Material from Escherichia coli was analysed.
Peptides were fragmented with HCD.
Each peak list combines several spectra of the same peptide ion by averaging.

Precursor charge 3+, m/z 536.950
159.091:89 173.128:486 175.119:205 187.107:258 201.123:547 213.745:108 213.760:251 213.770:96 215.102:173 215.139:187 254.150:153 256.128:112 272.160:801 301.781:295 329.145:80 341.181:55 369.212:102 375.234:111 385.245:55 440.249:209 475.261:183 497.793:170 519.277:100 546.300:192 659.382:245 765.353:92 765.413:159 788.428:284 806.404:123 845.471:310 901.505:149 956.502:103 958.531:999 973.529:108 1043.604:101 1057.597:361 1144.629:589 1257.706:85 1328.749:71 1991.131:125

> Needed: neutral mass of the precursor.
In daltons, 1607.828, from (m/z − 1.00728) × 3.

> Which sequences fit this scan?
SLALS(ph)VGLELAGSGVR
ID confidence: 90%
Other possibilities: S(ph)LALSVGLELAGSGVR - 10%
These differ only in where the modification sits.

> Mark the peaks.
* 173.128 = a2
* 175.119 = y1
* 201.123 = b2
* 254.150 = b3-H2O
* 272.160 = b3
* 385.245 = b4
* 475.261 = y5
* 546.300 = y6
* 659.382 = y7
* 788.428 = y8
* 901.505 = y9
* 958.531 = y10
* 1057.597 = y11

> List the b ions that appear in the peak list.
b2, b3 and b4.